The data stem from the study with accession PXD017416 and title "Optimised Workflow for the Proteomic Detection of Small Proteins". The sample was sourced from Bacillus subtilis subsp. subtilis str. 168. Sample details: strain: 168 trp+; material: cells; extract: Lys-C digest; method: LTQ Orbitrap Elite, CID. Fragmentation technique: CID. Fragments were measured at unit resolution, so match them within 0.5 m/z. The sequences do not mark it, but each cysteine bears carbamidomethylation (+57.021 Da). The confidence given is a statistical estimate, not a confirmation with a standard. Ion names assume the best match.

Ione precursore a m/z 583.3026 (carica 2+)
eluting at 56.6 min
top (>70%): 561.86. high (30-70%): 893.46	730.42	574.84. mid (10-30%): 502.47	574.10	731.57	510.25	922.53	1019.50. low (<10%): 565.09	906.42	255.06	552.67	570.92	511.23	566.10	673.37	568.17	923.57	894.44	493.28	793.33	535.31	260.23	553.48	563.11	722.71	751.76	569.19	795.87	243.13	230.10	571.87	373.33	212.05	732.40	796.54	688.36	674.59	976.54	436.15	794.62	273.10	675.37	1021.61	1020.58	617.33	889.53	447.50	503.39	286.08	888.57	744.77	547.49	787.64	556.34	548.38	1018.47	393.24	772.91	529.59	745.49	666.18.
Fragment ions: 260.23: y2 +IK | 373.33: y3 +I | 510.25: y4 +H | 673.37: y5 +Y | 730.42: y6 +G | 893.46: y7 +Y | 1021.61: y8 +Q | 273.10: b2 +[+43.0058]-TQ | 436.15: b3 +Y | 793.33: b6 +GYH | 906.42: b7 +I | 1019.50: b8 +I | 243.13: y2-NH3 | 255.06: b2-H2O | 574.10: parent-H2O++ | 731.57: y6 13C | 894.44: y7 13C | 1020.58: b8 13C
Proposed sequence: [+43.0058]-TQYGYHIIK
Certainty: fairly high
Modified residues: carbamylation on the N-terminus
Formula: C54H80N14O15
Protein match: Foldase protein PrsA (prsA, P24327)
Position in protein: 213-221
Measured neutral mass: 1164.591 Da
Order not shown by the fragments: none